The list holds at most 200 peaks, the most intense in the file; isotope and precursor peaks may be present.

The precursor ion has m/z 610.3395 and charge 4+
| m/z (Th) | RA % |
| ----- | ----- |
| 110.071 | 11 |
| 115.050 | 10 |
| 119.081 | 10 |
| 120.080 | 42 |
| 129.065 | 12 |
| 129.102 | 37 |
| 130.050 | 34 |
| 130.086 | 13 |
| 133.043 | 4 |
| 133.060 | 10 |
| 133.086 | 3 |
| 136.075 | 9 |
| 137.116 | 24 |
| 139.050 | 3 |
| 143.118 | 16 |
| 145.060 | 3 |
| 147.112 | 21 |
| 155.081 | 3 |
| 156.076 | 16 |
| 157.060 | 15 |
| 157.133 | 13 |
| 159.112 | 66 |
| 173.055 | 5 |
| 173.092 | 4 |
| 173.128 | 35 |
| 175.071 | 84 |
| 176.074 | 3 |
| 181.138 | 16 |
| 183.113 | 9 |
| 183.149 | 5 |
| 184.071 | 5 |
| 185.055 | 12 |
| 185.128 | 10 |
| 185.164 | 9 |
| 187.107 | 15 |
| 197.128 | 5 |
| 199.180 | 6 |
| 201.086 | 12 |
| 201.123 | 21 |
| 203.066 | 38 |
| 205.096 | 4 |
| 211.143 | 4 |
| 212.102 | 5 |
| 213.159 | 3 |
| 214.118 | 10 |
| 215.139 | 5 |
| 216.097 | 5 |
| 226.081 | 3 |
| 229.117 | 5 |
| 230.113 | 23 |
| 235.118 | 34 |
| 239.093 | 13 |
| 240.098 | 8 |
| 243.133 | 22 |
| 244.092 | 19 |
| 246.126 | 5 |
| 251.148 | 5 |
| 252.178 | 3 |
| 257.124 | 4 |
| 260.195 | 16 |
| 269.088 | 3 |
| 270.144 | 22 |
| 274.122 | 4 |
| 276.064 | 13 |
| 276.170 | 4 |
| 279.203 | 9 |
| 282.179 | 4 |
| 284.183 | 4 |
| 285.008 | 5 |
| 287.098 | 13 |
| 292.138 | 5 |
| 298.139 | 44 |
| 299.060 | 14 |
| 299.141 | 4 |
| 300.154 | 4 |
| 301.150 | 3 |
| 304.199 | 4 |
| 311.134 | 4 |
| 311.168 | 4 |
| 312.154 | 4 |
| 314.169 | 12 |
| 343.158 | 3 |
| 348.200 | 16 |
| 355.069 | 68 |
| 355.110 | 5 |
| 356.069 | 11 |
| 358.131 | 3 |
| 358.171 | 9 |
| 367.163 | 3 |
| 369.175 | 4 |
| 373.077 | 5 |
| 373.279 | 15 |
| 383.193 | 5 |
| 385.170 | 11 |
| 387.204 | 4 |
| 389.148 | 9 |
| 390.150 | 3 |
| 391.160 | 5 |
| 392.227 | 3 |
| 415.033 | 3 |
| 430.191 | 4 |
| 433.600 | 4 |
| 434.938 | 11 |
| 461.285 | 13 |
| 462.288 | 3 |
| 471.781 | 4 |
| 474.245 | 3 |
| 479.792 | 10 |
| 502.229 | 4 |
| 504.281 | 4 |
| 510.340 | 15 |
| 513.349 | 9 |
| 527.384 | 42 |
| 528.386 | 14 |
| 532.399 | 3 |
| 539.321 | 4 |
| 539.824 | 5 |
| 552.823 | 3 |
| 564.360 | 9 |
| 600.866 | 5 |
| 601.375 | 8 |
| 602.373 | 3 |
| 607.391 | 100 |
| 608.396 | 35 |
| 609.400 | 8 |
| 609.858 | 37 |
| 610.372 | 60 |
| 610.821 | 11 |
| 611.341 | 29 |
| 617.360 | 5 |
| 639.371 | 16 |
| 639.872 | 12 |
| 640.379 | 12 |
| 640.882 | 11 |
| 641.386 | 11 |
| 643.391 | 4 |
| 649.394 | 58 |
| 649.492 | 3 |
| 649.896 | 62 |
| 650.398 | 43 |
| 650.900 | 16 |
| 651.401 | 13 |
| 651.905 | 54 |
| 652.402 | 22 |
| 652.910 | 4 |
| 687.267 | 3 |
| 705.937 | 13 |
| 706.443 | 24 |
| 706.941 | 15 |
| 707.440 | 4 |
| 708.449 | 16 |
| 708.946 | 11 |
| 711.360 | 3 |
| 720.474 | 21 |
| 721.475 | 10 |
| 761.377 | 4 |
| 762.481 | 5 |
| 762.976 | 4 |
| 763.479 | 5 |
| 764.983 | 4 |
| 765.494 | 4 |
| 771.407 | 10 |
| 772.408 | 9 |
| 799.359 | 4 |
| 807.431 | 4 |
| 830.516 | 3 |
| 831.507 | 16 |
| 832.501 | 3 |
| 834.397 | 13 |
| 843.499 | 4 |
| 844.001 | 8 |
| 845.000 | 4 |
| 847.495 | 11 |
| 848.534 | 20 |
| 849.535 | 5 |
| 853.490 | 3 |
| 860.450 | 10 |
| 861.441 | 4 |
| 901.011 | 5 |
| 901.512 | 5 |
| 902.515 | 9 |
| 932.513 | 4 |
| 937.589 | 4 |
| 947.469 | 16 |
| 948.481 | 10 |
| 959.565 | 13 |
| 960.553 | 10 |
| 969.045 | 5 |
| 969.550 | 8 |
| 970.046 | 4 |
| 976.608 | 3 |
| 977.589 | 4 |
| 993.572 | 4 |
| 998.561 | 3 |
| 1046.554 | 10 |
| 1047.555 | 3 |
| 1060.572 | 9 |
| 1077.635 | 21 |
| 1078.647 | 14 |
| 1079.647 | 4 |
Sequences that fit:
  DSLSVNEFKELVTQQLPHLLK, secure, 99%
Chemical formula: C110H180N28O34
Calculated mass: 2437.3217 Da
Precursor mass error: +3.0 ppm
Cleavages seen: 11 of 20
Organism: Homo sapiens
Residues the ladder does not order: D1-S2, L3-V5, N6-E7, F8-V12, T13-Q14
Assigned peaks:
- 110.071: immonium H
- 120.080: immonium F
- 129.102: y1-H2O+
- 130.086: y1-NH3+
- 147.112: y1+
- 175.071: a2+
- 176.074: a2+ isotope
- 185.055: b2-H2O+
- 203.066: b2+
- 260.195: y2+
- 298.139: b3-H2O+
- 299.141: b3-H2O+ isotope
- 301.150: internal-SVN
- 304.199: y5++
- 343.158: internal-VNE
- 348.200: internal-LPH
- 358.171: internal-TQQ
- 373.279: y3+
- 385.170: b4-H2O+
- 391.160: internal-NEF
- 430.191: internal-SVNE
- 461.285: internal-LPHL
- 462.288: internal-LPHL isotope
- 510.340: y4+
- 539.321: y9++
- 607.391: y5+
- 608.396: y5+ isotope
- 609.400: y5+ 2nd isotope
- 720.474: y6+
- 721.475: y6+ isotope
- 831.507: y7-NH3+
- 847.495: y14++
- 848.534: y7+
- 849.535: y7+ isotope
- 959.565: y8-NH3+
- 969.045: y16++
- 969.550: y16++ isotope
- 970.046: y16++ 2nd isotope
- 1077.635: y9+
- 1078.647: y9+ isotope
- 1079.647: y9+ 2nd isotope

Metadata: The sample was taken from Homo sapiens. Conditions of this sample: material: primary proximal tubular epithelial cells; method: SILAC spike-in (heavy reference), Q Exactive. Fragmentation method: HCD.